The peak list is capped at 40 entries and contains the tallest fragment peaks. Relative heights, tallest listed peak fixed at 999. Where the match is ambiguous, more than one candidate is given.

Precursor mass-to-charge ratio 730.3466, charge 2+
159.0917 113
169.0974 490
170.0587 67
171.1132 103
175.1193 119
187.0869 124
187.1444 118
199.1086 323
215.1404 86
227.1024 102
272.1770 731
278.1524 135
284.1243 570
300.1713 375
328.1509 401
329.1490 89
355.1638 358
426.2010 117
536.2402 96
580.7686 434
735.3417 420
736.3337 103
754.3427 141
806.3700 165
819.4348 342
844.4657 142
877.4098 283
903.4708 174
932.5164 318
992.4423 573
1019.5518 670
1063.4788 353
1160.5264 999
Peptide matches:
1. LWPADAAAQEEMK 0.99
Elemental formula: C64H98N16O21S
Calculated mass: 1458.6813 Da
Precursor error: -1.8 ppm
Bond coverage: 8 of 12
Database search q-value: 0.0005
Marked peaks:
| m/z | ion |
|---|---|
| 278.15 | y2 |
| 536.24 | y4 |
| 735.34 | y6 |
| 806.37 | y7 |
| 877.41 | y8 |
| 992.44 | y9 |
| 1063.48 | y10 |
| 1160.53 | y11 |
| 580.77 | y11 2+ |
| 300.17 | b2 |
| 272.18 | a2 |
| 169.10 | internal PA |
| 284.12 | internal PAD |
| 329.15 | internal AQE |
| 355.16 | internal PADA |
| 426.20 | internal PADAA |
| 159.09 | W immonium |

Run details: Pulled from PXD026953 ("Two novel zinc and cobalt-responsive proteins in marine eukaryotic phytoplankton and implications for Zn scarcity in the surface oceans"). Sample details: organism: Thalassiosira pseudonana; strain: CCMP1335; material: whole cells; treatment: cobalt added (no zinc); time: log phase; medium: EDTA-buffered trace metal seawater medium. The proteins underwent trypsin digestion. Instrument = Q Exactive.